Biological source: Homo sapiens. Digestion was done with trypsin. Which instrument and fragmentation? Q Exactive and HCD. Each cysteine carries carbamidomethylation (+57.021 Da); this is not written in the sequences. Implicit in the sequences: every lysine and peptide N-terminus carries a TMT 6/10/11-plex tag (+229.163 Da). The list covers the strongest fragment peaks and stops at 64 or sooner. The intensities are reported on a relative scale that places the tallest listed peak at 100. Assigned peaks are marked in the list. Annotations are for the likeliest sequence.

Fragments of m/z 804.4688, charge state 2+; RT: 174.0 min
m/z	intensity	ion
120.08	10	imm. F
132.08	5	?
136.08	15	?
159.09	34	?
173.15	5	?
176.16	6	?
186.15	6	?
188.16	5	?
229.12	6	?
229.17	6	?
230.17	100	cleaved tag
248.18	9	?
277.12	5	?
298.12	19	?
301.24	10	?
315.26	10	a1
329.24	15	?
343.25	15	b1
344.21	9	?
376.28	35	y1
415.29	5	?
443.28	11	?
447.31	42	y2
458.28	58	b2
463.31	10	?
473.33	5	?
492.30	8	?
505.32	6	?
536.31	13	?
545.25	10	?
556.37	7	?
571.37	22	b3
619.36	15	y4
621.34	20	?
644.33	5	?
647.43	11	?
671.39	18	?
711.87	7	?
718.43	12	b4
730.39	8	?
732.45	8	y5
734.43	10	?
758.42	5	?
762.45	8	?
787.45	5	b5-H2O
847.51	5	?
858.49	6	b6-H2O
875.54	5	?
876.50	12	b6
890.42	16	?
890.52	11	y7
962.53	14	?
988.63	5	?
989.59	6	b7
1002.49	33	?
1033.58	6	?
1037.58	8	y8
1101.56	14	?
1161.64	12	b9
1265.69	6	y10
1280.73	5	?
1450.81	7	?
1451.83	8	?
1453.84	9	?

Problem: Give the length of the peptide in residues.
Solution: 11 residues.

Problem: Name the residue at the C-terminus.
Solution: That is lysine (K).

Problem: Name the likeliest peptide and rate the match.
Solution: LDLFSALGDAK
Est. probability: 90%